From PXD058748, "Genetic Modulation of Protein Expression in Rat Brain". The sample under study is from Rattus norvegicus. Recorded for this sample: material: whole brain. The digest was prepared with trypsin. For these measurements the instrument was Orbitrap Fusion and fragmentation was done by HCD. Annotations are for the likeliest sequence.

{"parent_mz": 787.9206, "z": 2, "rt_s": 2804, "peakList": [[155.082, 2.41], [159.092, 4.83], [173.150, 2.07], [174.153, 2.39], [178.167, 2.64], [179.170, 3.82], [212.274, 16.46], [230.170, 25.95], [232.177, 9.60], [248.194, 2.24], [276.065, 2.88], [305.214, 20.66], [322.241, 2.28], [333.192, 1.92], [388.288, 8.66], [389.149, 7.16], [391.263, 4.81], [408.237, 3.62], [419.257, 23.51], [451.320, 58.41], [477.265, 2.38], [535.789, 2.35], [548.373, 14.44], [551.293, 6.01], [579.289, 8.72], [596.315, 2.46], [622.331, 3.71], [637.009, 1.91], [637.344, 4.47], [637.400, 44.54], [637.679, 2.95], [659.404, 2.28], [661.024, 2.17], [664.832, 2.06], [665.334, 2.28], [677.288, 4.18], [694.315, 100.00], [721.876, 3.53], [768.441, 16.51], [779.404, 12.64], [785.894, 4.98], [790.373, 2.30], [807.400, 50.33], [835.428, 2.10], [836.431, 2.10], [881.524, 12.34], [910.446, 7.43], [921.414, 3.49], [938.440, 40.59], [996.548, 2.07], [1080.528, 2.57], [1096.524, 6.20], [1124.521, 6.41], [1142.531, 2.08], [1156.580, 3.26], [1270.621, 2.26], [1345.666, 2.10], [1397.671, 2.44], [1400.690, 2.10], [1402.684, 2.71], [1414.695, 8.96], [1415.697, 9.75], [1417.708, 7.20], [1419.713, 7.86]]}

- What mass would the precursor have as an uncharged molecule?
  Computed: 1573.827 Da. Method: (m/z − 1.00728) × 2.

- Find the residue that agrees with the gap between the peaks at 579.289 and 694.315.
  Subtraction gives 115.026, which matches the residue mass of aspartate (D) (115.027).

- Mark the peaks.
  imm(W): 159.092
internal-C(cam)D: 276.065
whole tag: 305.214
internal-C(cam)DL: 389.149
a1: 391.263
b1: 419.257
y1: 451.320
a2: 551.293
b2: 579.289
y2: 637.400
b3-NH3: 677.288
b3: 694.315
y3: 768.441
prec-NH3++: 779.404
b4-NH3: 790.373
b4: 807.400
y4: 881.524
a5: 910.446
b5-NH3: 921.414
b5: 938.440
y5: 996.548
a6: 1096.524
b6: 1124.521
y6: 1156.580

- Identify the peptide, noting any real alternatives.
  (tmtpro)-NC(cam)DLMWK(tmtpro), firm, 99%

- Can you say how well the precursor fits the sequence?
  Taking 787.9194 as the calculated m/z, the error equals +1.6 ppm.